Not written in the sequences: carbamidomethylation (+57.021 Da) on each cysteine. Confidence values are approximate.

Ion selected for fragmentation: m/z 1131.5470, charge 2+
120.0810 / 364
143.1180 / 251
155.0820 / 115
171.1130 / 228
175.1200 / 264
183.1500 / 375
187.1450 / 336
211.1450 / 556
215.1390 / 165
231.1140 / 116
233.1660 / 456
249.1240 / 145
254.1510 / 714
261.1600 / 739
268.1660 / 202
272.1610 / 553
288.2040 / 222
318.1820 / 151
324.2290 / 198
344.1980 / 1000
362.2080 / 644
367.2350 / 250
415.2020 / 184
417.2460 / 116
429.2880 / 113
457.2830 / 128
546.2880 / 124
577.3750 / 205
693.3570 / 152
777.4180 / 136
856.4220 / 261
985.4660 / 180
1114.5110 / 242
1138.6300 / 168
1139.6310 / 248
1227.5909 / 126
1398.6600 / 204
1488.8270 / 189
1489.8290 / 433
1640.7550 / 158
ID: IFTIFGGQGNIEEYFEELR
Certainty: highly likely
Chemical formula: C105H152N24O32 | Theoretical neutral mass: 2261.1004 Da | Precursor error: -9.3 ppm | Explained intensity: 55% | Bond coverage: 13 of 18 | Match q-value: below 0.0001 | Protein match: Fatty acid synthase subunit beta (cel-2, V5IMJ4) | Residues: 169-187 | Measured neutral mass: 2261.079 Da | Residues whose order the peaks leave open: I1-F2, I4-F5, G6-Q8, G9-N10
Matched peaks: {"y1": 175.1200, "y2": 288.2040, "y3": 417.2460, "y4": 546.2880, "y5": 693.3570, "y6": 856.4220, "y7": 985.4660, "y8": 1114.5110, "y9": 1227.5909, "y11": 1398.6600, "y14": 1640.7550, "b2": 261.1600, "b3": 362.2080, "b3-H2O": 344.1980, "b4-H2O": 457.2830, "a2": 233.1660, "int. TI-CO": 187.1450, "int. TI": 215.1390, "int. FT-H2O": 231.1140, "int. FT": 249.1240, "int. IFG": 318.1820, "imm F": 120.0810}

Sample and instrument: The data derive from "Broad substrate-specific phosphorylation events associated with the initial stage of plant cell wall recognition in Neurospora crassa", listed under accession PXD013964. Taxonomy: Neurospora crassa. Sample details: strain: FGSC 2489; genotype: wild type; medium: Vogel's salts, pre-grown on 2% sucrose; treatment: cellobiose; dose: 0.5%; time: 2 minute. The proteins had been digested by trypsin. Analysis was carried out on Q Exactive.